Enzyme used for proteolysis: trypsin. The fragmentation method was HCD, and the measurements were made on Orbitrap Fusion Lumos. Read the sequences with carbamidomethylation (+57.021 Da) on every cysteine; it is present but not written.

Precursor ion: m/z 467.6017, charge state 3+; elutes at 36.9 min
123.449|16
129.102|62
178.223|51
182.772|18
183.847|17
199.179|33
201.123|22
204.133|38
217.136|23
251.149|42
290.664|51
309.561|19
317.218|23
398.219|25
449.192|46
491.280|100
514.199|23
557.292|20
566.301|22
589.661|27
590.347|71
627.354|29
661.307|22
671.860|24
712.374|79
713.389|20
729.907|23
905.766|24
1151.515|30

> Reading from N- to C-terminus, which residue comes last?
Lysine (K)

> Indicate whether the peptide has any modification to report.
None.

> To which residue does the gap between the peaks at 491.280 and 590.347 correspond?
The gap amounts to 99.067; the matching residue is valine (V) at residue mass 99.068.

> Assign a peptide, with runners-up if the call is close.
HLFVTGGVVSSLGK
Estimated probability: 0.99
Lower-ranked matches: none in contention

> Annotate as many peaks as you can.
204.133 (y(2)); 317.218 (y(3)); 491.280 (y(5)); 590.347 (y(6)); 251.149 (b(2)); 398.219 (b(3)); 712.374 (b(7)); 129.102 (y(1)-H2O); 290.664 (b(5)-H2O^2); 201.123 (VT internal)

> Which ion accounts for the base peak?
That's y(5) at m/z 491.280, in other words the last 5 residues (SSLGK), charge 1+.